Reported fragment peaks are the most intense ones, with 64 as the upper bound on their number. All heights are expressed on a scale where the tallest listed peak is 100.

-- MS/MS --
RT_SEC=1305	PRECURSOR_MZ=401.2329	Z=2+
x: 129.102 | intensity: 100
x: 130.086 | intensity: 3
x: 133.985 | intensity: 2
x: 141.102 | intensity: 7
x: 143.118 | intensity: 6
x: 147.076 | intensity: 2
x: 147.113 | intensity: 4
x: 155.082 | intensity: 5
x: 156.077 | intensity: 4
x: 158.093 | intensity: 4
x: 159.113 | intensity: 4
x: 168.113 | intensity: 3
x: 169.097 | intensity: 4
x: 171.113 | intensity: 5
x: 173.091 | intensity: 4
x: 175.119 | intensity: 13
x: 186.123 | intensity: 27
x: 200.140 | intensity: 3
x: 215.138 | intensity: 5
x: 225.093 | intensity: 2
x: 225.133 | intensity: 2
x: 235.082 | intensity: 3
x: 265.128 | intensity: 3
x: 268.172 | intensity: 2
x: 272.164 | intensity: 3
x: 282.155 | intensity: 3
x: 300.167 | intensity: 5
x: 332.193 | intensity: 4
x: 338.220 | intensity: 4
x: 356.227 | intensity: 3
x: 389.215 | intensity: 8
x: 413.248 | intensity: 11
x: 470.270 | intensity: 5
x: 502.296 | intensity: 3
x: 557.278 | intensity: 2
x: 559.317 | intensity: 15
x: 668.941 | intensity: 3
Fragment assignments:
  147.113 y1+ +K
  332.193 y3+ +AN
  389.215 y4+ +G
  502.296 y5+ +L
  559.317 y6+ +G
  300.167 b3+ +NKG
  413.248 b4+ +L
  470.270 b5+ +G
  129.102 y1-H2O+
  130.086 y1-NH3+
  225.133 b2-H2O+
  282.155 b3-H2O+
  356.227 internal-KGLG
Candidate: NKGLGANK
Confidence: high
Molecular formula: C33H60N12O11 | Calculated mass: 800.4505 Da | Mass error: +1.0 ppm | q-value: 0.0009 | From protein: Uncharacterized protein (Aud_006561, A0A8H3NP18) | Location: 76-83 | Observed mass: 800.451 Da

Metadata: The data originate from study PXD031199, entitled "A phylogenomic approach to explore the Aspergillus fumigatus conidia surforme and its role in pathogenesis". The peptides result from digestion with trypsin. Instrument: Q Exactive HF.